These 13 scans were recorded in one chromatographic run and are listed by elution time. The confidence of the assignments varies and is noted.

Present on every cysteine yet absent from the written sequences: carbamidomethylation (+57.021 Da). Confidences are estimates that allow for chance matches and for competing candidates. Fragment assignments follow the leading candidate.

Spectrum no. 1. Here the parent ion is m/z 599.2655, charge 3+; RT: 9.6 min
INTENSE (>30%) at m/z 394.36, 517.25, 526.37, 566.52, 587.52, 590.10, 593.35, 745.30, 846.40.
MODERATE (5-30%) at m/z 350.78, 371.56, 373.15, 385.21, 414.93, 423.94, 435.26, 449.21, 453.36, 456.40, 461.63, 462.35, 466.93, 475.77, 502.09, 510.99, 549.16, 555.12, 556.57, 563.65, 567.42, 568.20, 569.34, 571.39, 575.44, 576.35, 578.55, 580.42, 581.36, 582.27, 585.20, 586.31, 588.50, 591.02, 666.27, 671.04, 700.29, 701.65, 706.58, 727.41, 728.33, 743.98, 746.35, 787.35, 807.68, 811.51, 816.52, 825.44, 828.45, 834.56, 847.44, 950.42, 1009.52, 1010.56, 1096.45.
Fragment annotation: 385.21 [y_3 +THK] | 456.40 [y_4 +A] | 585.20 [y_5 +E] | 745.30 [y_6 +C] | 373.15 [y_6++] | 846.40 [y_7 +T] | 423.94 [y_7++] | 1009.52 [y_8 +Y] | 1096.45 [y_9 +S] | 449.21 [b_3 +YER] | 700.29 [b_5 +HN] | 350.78 [b_5++] | 787.35 [b_6 +S] | 394.36 [b_6++] | 950.42 [b_7 +Y] | 475.77 [b_7++] | 526.37 [b_8++ +T] | 671.04 [b_10++ +CE] | 706.58 [b_11++ +A] | 825.44 [b_13++ +TH] | 466.93 [b_7-H2O++] | 517.25 [b_8-H2O++] | 593.35 [precursor-H2O+++] | 746.35 [y_6 isotope] | 847.44 [y_7 isotope] | 1010.56 [y_8 isotope]
Proposed sequence: YERHNSYTCEATHK
Confidence: firm
Not ruled out: none found
Molecular formula: C75H110N24O26S
Monoisotopic mass: 1794.7744 Da
Neutral mass: 1794.775 Da
Residues the ladder does not order: Y1-R3, H4-N5, T12-H13

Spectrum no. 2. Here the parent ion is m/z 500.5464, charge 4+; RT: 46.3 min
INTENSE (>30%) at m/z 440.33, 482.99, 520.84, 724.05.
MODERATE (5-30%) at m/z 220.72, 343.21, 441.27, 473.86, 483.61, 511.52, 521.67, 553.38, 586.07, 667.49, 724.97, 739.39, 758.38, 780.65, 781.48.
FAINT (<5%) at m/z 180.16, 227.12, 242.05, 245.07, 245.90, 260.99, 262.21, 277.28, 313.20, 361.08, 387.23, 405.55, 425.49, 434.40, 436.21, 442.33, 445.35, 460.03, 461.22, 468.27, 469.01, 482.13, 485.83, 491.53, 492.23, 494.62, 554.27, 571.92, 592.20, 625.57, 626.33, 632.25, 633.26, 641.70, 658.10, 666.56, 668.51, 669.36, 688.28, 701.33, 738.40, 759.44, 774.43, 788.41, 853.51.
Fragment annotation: 343.21 [y_3 +PAR] | 440.33 [y_4 +P] | 220.72 [y_4++] | 553.38 [y_5 +L] | 277.28 [y_5++] | 592.20 [y_16+++] | 667.49 [b_12++] | 724.05 [b_13++ +L] | 482.99 [b_13+++] | 780.65 [b_14++ +L] | 520.84 [b_14+++] | 441.27 [y_4 isotope] | 554.27 [y_5 isotope]
Proposed sequence: PKGVALHRPDVYLLPPAR
Confidence: good
Not ruled out: none found
Molecular formula: C93H151N27O22
Monoisotopic mass: 1998.1527 Da
Neutral mass: 1998.156 Da
Residues the ladder does not order: P1-K2, G3-Y12, P16-R18

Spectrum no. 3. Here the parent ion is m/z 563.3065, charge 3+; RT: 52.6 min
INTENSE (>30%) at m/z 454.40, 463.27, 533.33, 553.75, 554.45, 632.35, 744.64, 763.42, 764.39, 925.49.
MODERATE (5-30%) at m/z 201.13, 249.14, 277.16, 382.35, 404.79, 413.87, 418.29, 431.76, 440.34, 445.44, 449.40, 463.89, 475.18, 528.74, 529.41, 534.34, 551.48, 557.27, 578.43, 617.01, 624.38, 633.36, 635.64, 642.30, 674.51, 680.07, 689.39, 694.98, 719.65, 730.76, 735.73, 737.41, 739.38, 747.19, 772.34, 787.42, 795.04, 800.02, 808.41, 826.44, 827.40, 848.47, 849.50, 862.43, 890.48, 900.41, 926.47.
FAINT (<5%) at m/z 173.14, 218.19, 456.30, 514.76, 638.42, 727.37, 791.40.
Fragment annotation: 218.19 [y_2 +AK] | 418.29 [y_4 +IS] | 533.33 [y_5 +N[Deamidated]] | 632.35 [y_6 +V] | 763.42 [y_7 +M] | 382.35 [y_7++] | 862.43 [y_8 +V] | 431.76 [y_8++] | 475.18 [y_9++ +S] | 617.01 [y_12++ +PGE] | 694.98 [y_13++ +R] | 744.64 [y_14++ +V] | 795.04 [y_15++ +T] | 201.13 [b_2 +VT] | 456.30 [b_4 +VR] | 277.16 [b_5++ +P] | 739.38 [b_7 +GE] | 826.44 [b_8 +S] | 413.87 [b_8++] | 925.49 [b_9 +V] | 463.27 [b_9++] | 528.74 [b_10++ +M] | 578.43 [b_11++ +V] | 808.41 [b_8-H2O] | 454.40 [b_9-H2O++] | 173.14 [a_2] | 534.34 [y_5 isotope] | 633.36 [y_6 isotope] | 764.39 [y_7 isotope] | 827.40 [b_8 isotope] | 926.47 [b_9 isotope]
Proposed sequence: VTVRPGESVMVN[Deamidated]ISAK
Confidence: firm
Not ruled out: none found
Molecular formula: C72H126N20O24S
Monoisotopic mass: 1686.8975 Da
Neutral mass: 1686.898 Da
Residues the ladder does not order: G6-E7, I13-S14, A15-K16

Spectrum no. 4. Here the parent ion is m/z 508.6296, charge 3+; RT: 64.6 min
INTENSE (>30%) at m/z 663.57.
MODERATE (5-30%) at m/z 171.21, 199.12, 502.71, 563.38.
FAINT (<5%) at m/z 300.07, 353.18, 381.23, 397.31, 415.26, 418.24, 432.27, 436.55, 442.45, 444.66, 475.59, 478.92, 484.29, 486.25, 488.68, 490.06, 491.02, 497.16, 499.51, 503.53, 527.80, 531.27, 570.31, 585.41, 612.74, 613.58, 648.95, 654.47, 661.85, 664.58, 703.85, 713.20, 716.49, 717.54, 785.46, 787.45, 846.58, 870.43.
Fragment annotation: 563.38 [y_11++] | 612.74 [y_12++ +V] | 663.57 [y_13++ +T] | 713.20 [y_14++ +V] | 199.12 [b_2 +VV] | 300.07 [b_3 +T] | 171.21 [a_2] | 502.71 [precursor-H2O+++]
Proposed sequence: VVTVAALGTN[Deamidated]ISIHK
Confidence: good
Not ruled out: none found
Molecular formula: C68H118N18O21
Monoisotopic mass: 1522.8719 Da
Neutral mass: 1522.867 Da
Residues the ladder does not order: A5-K15

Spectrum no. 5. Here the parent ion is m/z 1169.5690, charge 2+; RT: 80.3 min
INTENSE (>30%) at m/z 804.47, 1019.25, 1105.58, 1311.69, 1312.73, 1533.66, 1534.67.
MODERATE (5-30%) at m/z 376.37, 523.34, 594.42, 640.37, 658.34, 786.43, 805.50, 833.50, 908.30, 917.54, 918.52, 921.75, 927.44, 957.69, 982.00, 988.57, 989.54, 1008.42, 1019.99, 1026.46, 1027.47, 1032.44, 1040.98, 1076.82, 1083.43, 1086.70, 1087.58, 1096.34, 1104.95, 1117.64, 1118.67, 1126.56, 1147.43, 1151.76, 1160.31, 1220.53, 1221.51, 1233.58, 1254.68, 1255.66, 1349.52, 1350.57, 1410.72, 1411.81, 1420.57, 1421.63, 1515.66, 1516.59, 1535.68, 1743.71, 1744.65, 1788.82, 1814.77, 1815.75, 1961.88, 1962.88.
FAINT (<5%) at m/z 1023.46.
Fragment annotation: 376.37 [y_3 +TQK] | 523.34 [y_4 +F] | 594.42 [y_5 +A] | 804.47 [y_7 +PL] | 917.54 [y_8 +L] | 988.57 [y_9 +A] | 1117.64 [y_10 +E] | 1254.68 [y_11 +H] | 1311.69 [y_12 +G] | 1410.72 [y_13 +V] | 1788.82 [y_16 +SCM] | 1019.25 [y_18++ +TF] | 1076.82 [y_19++ +D] | 1104.95 [y_20++ +G] | 927.44 [b_8] | 1026.46 [b_9 +V] | 1083.43 [b_10 +G] | 1220.53 [b_11 +H] | 1349.52 [b_12 +E] | 1420.57 [b_13 +A] | 1533.66 [b_14 +L] | 1743.71 [b_16 +PL] | 1814.77 [b_17 +A] | 1961.88 [b_18 +F] | 786.43 [y_7-H2O] | 1008.42 [b_9-H2O] | 1515.66 [b_14-H2O] | 1160.31 [precursor-H2O++] | 805.50 [y_7 isotope] | 918.52 [y_8 isotope] | 989.54 [y_9 isotope] | 1027.47 [b_9 isotope] | 1118.67 [y_10 isotope] | 1221.51 [b_11 isotope] | 1255.66 [y_11 isotope] | 1312.73 [y_12 isotope] | 1350.57 [b_12 isotope] | 1411.81 [y_13 isotope] | 1421.63 [b_13 isotope] | 1534.67 [b_14 isotope] | 1815.75 [b_17 isotope] | 1962.88 [b_18 isotope]
Proposed sequence: KGDTFSCMVGHEALPLAFTQK isolated at M+1
Confidence: good
Not ruled out: none found
Molecular formula: C103H161N27O31S2
Monoisotopic mass: 2336.1293 Da
Neutral mass: 2337.123 Da (M+1 peak)
Residues the ladder does not order: T4-F5, S6-M8, P15-L16, T19-K21

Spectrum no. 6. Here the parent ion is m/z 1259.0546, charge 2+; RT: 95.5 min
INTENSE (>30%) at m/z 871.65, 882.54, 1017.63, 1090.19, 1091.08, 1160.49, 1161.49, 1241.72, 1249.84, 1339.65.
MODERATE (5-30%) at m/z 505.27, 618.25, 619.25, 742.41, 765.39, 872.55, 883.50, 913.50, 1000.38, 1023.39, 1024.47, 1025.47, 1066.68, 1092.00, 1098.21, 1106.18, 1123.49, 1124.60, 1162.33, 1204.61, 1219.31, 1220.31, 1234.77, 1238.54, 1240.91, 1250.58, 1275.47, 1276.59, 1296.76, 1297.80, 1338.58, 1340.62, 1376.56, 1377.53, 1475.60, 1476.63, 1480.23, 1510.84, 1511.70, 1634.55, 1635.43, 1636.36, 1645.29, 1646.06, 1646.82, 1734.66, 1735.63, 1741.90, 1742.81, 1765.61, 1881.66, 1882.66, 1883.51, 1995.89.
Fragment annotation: 742.41 [y_5] | 913.50 [y_7 +GN] | 1000.38 [y_8 +S] | 1160.49 [y_9 +C] | 1275.47 [y_10 +D] | 1376.56 [y_11 +T] | 1475.60 [y_12 +V] | 1734.66 [y_15 +GSN[Deamidated]] | 1881.66 [y_16 +F] | 1066.68 [y_18++ +HL] | 505.27 [b_4-H2O] | 618.25 [b_5-H2O] | 765.39 [b_6-H2O] | 1024.47 [b_9-H2O] | 1123.49 [b_10-H2O] | 1124.60 [b_10-NH3] | 1339.65 [b_12-H2O] | 1249.84 [precursor-H2O++] | 1161.49 [y_9 isotope] | 1276.59 [y_10 isotope] | 1377.53 [y_11 isotope] | 1476.63 [y_12 isotope] | 1735.63 [y_15 isotope] | 1882.66 [y_16 isotope]
Proposed sequence: QQ[Deamidated]QHLFGSN[Deamidated]VTDCSGNFCLFR
Confidence: tentative
Not ruled out: QQQ[Deamidated]HLFGSN[Deamidated]VTDCSGNFCLFR - tentative; Q[Deamidated]QQHLFGSN[Deamidated]VTDCSGNFCLFR - speculative
Positional isomers that this scan does not fully resolve.
Neutral mass: 2516.095 Da

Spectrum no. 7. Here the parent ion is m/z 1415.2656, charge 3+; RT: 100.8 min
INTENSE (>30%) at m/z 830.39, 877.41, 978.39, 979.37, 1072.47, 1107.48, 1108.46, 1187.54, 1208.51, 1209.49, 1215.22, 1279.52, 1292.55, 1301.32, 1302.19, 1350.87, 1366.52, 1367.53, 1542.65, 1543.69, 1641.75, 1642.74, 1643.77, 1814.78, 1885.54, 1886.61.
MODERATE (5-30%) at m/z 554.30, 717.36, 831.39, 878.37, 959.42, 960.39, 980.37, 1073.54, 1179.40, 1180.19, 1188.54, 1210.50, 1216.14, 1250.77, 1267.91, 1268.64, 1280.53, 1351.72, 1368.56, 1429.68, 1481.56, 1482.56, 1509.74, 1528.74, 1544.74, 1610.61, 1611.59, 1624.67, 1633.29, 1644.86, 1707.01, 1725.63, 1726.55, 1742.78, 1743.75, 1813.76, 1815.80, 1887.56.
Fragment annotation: 554.30 [y_4] | 717.36 [y_5 +Y] | 877.41 [y_6 +C] | 978.39 [y_7 +T] | 1107.48 [y_8 +E] | 1208.51 [y_9 +T] | 1279.52 [y_10 +A] | 1366.52 [y_11 +S] | 1481.56 [y_12 +D] | 1610.61 [y_13 +E] | 1725.63 [y_14 +D] | 1885.54 [y_15 +C] | 1215.22 [y_20++] | 1301.32 [y_22++ +TA] | 1350.87 [y_23++ +V] | 1528.74 [y_26++ +NQI] | 1707.01 [y_29++ +ELD] | 830.39 [b_7] | 959.42 [b_8 +E] | 1072.47 [b_9 +L] | 1187.54 [b_10 +D] | 1429.68 [b_12 +NQ] | 1542.65 [b_13 +I] | 1641.75 [b_14 +V] | 1742.78 [b_15 +T] | 1813.76 [b_16 +A] | 1179.40 [b_21++] | 1633.29 [b_29++] | 1250.77 [b_22-H2O++ or y_21++] | 831.39 [b_7 isotope] | 878.37 [y_6 isotope] | 979.37 [y_7 isotope] | 1073.54 [b_9 isotope] | 1108.46 [y_8 isotope] | 1188.54 [b_10 isotope] | 1209.49 [y_9 isotope] | 1280.53 [y_10 isotope] | 1367.53 [y_11 isotope] | 1543.69 [b_13 isotope] | 1611.59 [y_13 isotope] | 1726.55 [y_14 isotope] | 1743.75 [b_15 isotope]
Proposed sequence: KCDPTEVELDNQIVTATQSN[Deamidated]ICDEDSATETCYTYDR isolated at M+1
Confidence: fair
Not ruled out: KCDPTEVELDNQ[Deamidated]IVTATQSNICDEDSATETCYTYDR isolated at M+1 - speculative
Neutral mass: 4242.775 Da (M+1 peak)

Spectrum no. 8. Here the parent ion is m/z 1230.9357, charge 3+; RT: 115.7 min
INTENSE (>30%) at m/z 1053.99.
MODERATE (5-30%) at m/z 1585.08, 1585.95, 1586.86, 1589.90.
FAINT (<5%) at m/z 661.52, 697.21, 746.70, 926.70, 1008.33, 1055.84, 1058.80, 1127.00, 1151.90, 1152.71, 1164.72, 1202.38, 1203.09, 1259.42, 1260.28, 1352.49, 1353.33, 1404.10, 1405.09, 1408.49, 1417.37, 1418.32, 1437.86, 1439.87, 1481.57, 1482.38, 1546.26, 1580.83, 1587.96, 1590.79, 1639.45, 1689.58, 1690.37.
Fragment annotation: 697.21 [y_12++] | 1058.80 [y_18++] | 1151.90 [y_20++ +GE] | 1202.38 [y_21++ +T] | 1259.42 [y_22++ +N] | 1352.49 [y_23++ +W] | 1481.57 [y_25++ +EE] | 1053.99 [y_27-H2O+++] | 1585.08 [b_28-H2O++]
Proposed sequence: SILTVSEEEWNTGETYTCVVAHEALPNRVTER
Confidence: good
Not ruled out: none found
Molecular formula: C158H248N44O56S
Monoisotopic mass: 3689.7632 Da
Neutral mass: 3689.785 Da
Residues the ladder does not order: S1-E7, G13-E14, T15-V20, A21-R32

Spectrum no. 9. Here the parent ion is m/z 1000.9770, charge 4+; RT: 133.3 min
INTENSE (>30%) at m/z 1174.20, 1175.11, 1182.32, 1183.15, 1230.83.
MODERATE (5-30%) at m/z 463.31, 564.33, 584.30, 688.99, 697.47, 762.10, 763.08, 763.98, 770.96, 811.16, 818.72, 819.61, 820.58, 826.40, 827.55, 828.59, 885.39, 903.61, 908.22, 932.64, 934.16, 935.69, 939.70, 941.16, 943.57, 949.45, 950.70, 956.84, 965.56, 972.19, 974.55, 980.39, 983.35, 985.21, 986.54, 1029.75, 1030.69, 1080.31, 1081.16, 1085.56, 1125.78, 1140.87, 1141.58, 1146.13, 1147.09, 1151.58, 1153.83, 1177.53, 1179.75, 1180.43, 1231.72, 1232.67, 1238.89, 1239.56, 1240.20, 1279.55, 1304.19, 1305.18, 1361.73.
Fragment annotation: 949.45 [y_7] | 1177.53 [y_9 +LD] | 1029.75 [y_17++] | 1080.31 [y_18++ +T] | 1153.83 [y_19++ +M[Oxidation]] | 1182.32 [y_20++ +G] | 1238.89 [y_21++ +I] | 1304.19 [y_22++ +M] | 950.70 [y_24+++ +QN] | 463.31 [b_4] | 564.33 [b_5 +T] | 965.56 [b_9] | 1151.58 [b_11 +GE] | 1279.55 [b_12 +Q] | 697.47 [b_13++ +N] | 763.08 [b_14++ +M] | 819.61 [b_15++ +I] | 972.19 [b_18++ +GM[Oxidation]T]
Proposed sequence: HLIVTPSGCGEQNMIGM[Oxidation]TPTVIAVHYLDETEQWEK isolated at M+1
Confidence: speculative
Not ruled out: HLIVTPSGCGEQN[Deamidated]MIGM[Oxidation]TPTVIAVHYLDETEQWEK - speculative; HLIVTPSGCGEQN[Deamidated]M[Oxidation]IGMTPTVIAVHYLDETEQWEK - speculative
Neutral mass: 3999.879 Da (M+1 peak)

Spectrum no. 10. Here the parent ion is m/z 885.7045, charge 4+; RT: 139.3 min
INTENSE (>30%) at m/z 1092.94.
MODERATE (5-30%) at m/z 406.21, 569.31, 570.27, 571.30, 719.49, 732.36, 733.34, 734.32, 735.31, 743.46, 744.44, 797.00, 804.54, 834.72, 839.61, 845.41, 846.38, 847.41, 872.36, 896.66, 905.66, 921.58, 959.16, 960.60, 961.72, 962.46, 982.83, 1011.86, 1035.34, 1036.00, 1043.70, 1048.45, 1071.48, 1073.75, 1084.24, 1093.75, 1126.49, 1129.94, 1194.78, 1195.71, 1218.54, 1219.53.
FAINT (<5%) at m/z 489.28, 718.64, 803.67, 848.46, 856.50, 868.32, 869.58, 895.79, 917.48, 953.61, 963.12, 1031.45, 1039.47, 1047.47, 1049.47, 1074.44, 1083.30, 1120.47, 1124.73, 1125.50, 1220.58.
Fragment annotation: 743.46 [y_6] | 856.50 [y_7 +L] | 1194.78 [y_20++] | 797.00 [y_20+++] | 834.72 [y_21+++ +L] | 872.36 [y_22+++ +I] | 959.16 [y_24+++ +LF] | 982.83 [y_25+++ +A] | 1011.86 [y_26+++ +S] | 1035.34 [y_27+++ +A] | 1092.94 [y_29+++ +GN[Deamidated]] | 1126.49 [y_30+++ +T] | 1039.47 [b_10] | 804.54 [b_15++] | 744.44 [y_6 isotope]
Proposed sequence: YTGN[Deamidated]ASALFILPDQDKM[Oxidation]EEVEAMLLPETLKR
Confidence: tentative
Not ruled out: YTGNASALFILPDQDKM[Oxidation]EEVEAMLLPETLKR isolated at M+1 - speculative; YTGN[Deamidated]ASALFILPDQDKMEEVEAM[Oxidation]LLPETLKR - speculative; YTGNASALFILPDQ[Deamidated]DKM[Oxidation]EEVEAMLLPETLKR - speculative
Neutral mass: 3538.789 Da

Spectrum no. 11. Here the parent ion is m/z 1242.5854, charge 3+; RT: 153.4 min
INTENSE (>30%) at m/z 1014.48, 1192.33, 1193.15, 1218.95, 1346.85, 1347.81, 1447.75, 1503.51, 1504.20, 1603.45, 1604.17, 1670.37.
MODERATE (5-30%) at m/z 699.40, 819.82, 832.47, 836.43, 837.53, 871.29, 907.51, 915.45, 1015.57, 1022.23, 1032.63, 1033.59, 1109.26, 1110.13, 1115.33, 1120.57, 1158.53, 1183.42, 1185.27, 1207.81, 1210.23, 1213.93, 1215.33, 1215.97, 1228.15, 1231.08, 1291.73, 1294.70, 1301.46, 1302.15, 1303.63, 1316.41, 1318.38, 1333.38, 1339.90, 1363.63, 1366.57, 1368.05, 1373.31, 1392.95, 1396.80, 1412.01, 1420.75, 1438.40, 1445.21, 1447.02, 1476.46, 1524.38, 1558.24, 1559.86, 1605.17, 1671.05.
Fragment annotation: 699.40 [y_6] | 836.43 [y_7 +H] | 907.51 [y_8 +A] | 1366.57 [y_12] | 1303.63 [y_22++] | 1346.85 [y_23++ +S] | 1396.80 [y_24++ +V] | 1447.02 [y_25++ +T] | 1503.51 [y_26++ +L] | 1604.17 [y_28++ +SI] | 832.47 [b_7] | 1032.63 [b_9 +TV] | 1445.21 [b_25++] | 1670.37 [b_29++] | 915.45 [b_8-H2O] | 1014.48 [b_9-H2O] | 1015.57 [b_9-H2O isotope]
Proposed sequence: YFAHSILTVSEEEWN[Deamidated]TGETYTCVVAHEALPNR isolated at M+1
Confidence: good
Not ruled out: none found
Molecular formula: C165H242N42O55S
Monoisotopic mass: 3723.7151 Da
Neutral mass: 3724.734 Da (M+1 peak)
Residues the ladder does not order: Y1-H4, S5-I6, E11-Y20, T21-V24, E27-L29, P30-R32

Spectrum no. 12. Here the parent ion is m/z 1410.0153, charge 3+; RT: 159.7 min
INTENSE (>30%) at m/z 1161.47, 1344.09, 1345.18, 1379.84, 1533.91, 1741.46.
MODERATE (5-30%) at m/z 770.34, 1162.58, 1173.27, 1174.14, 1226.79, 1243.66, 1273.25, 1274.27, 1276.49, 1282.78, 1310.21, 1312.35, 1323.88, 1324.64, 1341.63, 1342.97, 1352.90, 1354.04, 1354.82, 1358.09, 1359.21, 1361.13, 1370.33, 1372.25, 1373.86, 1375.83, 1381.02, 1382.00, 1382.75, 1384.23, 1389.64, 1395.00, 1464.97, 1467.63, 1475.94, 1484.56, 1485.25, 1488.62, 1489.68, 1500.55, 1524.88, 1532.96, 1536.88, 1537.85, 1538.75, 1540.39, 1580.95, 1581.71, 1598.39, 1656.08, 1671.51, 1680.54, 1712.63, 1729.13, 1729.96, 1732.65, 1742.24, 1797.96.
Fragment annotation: 770.34 [y_6] | 1161.47 [y_9 +FED] | 1276.49 [y_10 +D] | 1488.62 [y_12 +LV] | 1273.25 [y_22++] | 1323.88 [y_23++ +T] | 1484.56 [y_26++ +HAL] | 1741.46 [y_31++] | 1797.96 [y_32++ +L] | 1310.21 [y_34+++ +FW] | 1581.71 [b_14] | 1370.33 [b_25++] | 1533.91 [b_28++ +LVD] | 1524.88 [b_28-H2O++] | 1361.13 [b_36+++ or b_25-H2O++] | 1379.84 [y_24++ or b_12-H2O] | 1162.58 [y_9 isotope]
Proposed sequence: LGEFWLGN[Deamidated]DNIHALTAQGTSELRVDLVDFEDNYQFAK isolated at M+1
Confidence: fair
Not ruled out: none found
Neutral mass: 4227.024 Da (M+1 peak)

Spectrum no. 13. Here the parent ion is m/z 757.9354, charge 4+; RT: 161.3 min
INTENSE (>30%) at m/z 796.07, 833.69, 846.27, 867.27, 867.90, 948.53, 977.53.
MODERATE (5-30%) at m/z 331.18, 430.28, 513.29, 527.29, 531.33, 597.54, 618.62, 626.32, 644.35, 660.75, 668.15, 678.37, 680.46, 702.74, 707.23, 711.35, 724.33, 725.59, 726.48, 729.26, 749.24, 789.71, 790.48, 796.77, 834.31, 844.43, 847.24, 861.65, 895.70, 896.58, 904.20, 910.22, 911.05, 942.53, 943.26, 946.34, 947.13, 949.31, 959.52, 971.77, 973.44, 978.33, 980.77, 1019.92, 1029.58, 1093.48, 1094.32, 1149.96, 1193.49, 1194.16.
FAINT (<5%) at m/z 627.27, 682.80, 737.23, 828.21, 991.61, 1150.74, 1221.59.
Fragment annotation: 527.29 [y_5] | 618.62 [y_11++] | 668.15 [y_12++ +V] | 725.59 [y_13++ +D] | 789.71 [y_14++ +Q] | 846.27 [y_15++ +L] | 895.70 [y_16++ +V] | 1019.92 [y_18++ +FT] | 1093.48 [y_19++ +F] | 729.26 [y_19+++] | 1149.96 [y_20++ +L] | 1193.49 [y_21++ +S] | 796.07 [y_21+++] | 833.69 [y_22+++ +L] | 910.22 [y_24+++ +QT] | 948.53 [y_25+++ +N[Deamidated]] | 977.53 [y_26+++ +S] | 531.33 [b_5] | 644.35 [b_6 +L] | 844.43 [b_8 +SL] | 991.61 [b_9 +F] | 513.29 [b_5-H2O] | 626.32 [b_6-H2O] | 973.44 [b_9-H2O] | 1221.59 [b_11-H2O] | 867.27 [b_23+++ or y_23+++] | 946.34 [y_17++ or b_17++]
Proposed sequence: VSN[Deamidated]QTLSLFFTVLQDVPVRDLKPAIVK
Confidence: tentative
Not ruled out: VSNQ[Deamidated]TLSLFFTVLQDVPVRDLKPAIVK - tentative
Positional isomers that this scan does not fully resolve.
Neutral mass: 3027.712 Da

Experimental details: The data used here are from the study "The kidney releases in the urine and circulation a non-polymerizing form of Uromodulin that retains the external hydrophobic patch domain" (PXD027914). The sample is from Homo sapiens. Sample details: method: Orbitrap Fusion Lumos, trypsin digest, CID. The digesting enzyme was trypsin. Peptides were fragmented with CID. Fragment m/z values are accurate only to about 0.5.